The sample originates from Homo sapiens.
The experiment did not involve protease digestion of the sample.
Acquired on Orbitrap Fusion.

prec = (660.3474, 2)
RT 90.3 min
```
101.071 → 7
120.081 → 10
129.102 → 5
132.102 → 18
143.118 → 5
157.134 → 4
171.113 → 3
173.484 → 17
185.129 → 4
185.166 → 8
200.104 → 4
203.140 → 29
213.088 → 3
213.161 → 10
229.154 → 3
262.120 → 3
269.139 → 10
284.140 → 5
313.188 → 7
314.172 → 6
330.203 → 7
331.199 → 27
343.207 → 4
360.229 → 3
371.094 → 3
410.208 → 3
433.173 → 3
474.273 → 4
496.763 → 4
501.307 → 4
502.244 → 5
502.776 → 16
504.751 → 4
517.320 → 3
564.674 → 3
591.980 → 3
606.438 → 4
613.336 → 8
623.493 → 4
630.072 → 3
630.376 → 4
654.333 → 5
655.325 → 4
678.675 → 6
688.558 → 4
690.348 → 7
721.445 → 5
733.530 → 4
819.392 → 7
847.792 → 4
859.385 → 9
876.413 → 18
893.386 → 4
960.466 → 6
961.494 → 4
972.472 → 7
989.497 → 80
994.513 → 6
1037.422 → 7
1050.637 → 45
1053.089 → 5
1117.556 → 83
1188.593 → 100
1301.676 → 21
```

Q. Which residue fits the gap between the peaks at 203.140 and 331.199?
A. Gap 128.059: glutamine (Q), residue mass 128.059.

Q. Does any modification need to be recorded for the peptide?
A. Nope.

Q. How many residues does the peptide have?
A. The peptide has 12 residues.

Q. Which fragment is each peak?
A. {"y1 +L": 132.102, "y2 +A": 203.140, "y3 +Q": 331.199, "y5 +GI": 501.307, "y9": 960.466, "b2 +VL": 213.161, "b3 +F": 360.229, "b4 +N": 474.273, "b6 +SE": 690.348, "b7 +E": 819.392, "b8 +G": 876.413, "b9 +I": 989.497, "b10 +Q": 1117.556, "b11 +A": 1188.593, "y2-H2O": 185.129, "y3-H2O": 313.188, "y3-NH3": 314.172, "b8-NH3": 859.385, "b9-NH3": 972.472, "a2": 185.166, "internal GI-CO": 143.118, "internal GI": 171.113, "internal QA": 200.104, "internal FN": 262.120, "immonium Q": 101.071, "immonium F": 120.081}

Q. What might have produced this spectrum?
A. VLFNSEEGIQAL
Reliability: 99%
Alternatives: none close

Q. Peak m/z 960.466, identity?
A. You are looking at y9 at m/z 960.466, which corresponds to the last 9 residues (NSEEGIQAL), charge 1+.

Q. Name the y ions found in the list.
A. y1, y2, y3, y5 and y9.

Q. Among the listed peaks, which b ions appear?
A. b2, b3, b4, b6, b7, b8, b9, b10 and b11.